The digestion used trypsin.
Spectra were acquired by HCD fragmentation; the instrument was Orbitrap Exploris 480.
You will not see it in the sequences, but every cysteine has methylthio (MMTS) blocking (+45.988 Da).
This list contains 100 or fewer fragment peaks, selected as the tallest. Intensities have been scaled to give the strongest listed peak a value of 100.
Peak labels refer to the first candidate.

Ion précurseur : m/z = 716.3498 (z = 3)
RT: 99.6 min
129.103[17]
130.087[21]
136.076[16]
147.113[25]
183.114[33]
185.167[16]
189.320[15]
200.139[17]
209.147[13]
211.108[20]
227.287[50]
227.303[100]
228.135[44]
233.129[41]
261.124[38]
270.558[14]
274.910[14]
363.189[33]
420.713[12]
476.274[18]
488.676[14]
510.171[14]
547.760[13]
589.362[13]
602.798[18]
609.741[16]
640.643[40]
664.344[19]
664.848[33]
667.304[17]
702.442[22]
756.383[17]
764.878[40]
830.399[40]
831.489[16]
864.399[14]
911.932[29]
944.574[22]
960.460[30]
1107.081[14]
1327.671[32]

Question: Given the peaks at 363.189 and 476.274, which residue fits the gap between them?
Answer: With a residue mass of 113.084, leucine or isoleucine (L/I) matches the gap of 113.085.

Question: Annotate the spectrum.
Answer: y1 at 147.11 | y3 at 363.19 | y4 at 476.27 | y5 at 589.36 | y6 at 702.44 | y7 at 831.49 | y8 at 944.57 | y11 at 1327.67 | y11²⁺ at 664.34 | y13²⁺ at 764.88 | y14²⁺ at 830.40 | y15²⁺ at 911.93 | y16²⁺ at 960.46 | y16³⁺ at 640.64 | b2 at 228.14 | y1-H2O at 129.10 | y1-NH3 at 130.09 | b2-NH3 at 211.11 | a2 at 200.14 | int(PY-CO) at 233.13 | int(PY) at 261.12 | immonium Y at 136.08

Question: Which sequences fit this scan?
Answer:
  INPYMSNPCHIELILSEK, probability 0.99